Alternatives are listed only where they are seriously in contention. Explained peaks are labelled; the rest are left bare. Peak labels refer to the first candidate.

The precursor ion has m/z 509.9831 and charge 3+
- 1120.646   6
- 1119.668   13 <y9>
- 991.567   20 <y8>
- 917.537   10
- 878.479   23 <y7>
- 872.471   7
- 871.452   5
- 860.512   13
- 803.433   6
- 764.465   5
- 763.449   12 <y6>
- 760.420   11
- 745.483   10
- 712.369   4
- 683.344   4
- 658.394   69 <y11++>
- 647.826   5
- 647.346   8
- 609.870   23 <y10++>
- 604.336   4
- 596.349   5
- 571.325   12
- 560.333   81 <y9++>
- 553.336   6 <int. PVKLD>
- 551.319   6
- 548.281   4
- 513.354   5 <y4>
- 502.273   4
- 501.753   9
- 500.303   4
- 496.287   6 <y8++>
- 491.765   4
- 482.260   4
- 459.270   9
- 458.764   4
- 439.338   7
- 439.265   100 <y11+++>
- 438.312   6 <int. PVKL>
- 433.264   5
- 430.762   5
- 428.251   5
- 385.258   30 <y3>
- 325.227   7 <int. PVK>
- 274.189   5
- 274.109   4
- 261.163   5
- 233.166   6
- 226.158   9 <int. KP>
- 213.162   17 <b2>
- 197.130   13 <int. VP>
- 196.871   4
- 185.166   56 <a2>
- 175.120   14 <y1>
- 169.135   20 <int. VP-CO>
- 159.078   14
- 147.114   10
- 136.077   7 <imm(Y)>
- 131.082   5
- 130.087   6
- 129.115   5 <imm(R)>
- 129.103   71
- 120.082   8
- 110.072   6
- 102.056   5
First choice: LVPVKLDSYKPLR, 99%
Modified residues: none
Formula: C72H122N18O18
Calculated mass: 1526.9184 Da
Precursor mass error: +5.9 ppm
Bonds covered: 9 of 12
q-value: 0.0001
Taxon: Acididesulfobacillus acetoxydans
Residues whose order the peaks leave open: L1-V2, S8-Y9, P11-L12

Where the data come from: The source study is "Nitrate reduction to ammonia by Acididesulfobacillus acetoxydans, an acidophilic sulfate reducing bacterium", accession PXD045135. Derived from Acididesulfobacillus acetoxydans. The sample: strain: DSM 29876; material: cells; medium: anoxic basal medium with glycerol and yeast extract; time: mid-exponential phase; treatment: sulfate as electron acceptor (20 mM sulfate). Enzyme used for proteolysis: trypsin. These are HCD spectra acquired on Orbitrap Exploris 480.